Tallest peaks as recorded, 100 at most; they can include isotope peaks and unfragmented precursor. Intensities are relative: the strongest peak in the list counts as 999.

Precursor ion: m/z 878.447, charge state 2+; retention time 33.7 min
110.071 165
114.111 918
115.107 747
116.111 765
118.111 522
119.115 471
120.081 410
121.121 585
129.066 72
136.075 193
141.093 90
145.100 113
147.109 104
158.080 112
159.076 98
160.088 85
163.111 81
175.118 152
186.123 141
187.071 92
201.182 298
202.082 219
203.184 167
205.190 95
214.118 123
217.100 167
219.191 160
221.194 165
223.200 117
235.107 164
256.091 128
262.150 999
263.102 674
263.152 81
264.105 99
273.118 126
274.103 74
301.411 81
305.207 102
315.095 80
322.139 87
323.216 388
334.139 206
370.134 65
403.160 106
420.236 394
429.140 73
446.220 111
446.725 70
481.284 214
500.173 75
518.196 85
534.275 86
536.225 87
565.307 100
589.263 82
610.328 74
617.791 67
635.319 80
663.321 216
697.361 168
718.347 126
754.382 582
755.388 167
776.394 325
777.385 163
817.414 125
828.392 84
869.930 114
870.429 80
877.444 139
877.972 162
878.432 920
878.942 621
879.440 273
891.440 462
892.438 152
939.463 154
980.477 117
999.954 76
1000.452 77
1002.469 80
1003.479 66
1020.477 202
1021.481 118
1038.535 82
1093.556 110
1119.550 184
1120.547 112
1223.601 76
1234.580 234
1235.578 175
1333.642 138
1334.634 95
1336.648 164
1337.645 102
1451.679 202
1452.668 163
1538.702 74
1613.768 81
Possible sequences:
#1 [iTRAQ8plex]-DNELYVANVGDSR	99%
PTMs: an iTRAQ 8-plex tag on the N-terminus
Matched intensity: 38%
Backbone bonds with an ion: 9 of 12
Species: Penaeus vannamei
Residues whose order the peaks leave open: A7-N8, V9-D11
Peak labels: 175.12 is y1, 262.15 is y2, 718.35 is y7, 817.41 is y8, 980.48 is y9, 1093.56 is y10, 1336.65 is y12, 420.24 is b1, 534.28 is b2, 663.32 is b3, 776.39 is b4, 939.46 is b5, 1038.54 is b6, 1223.60 is b8, 635.32 is a3, 869.93 is precursor-NH3²⁺, 136.08 is imm Y, 114.11 is reporter ion, 115.11 is reporter ion, 116.11 is reporter ion, 118.11 is reporter ion, 119.12 is reporter ion, 121.12 is reporter ion, 263.15 is y2 13C, 870.43 is precursor-NH3²⁺ 13C, 1337.65 is y12 13C

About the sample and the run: Material from Penaeus vannamei was analysed. Recorded for this sample: material: hepatopancreas; treatment: white spot syndrome virus infection; time: 12 h post infection. For digestion, trypsin was used. Instrument of acquisition: Q Exactive HF.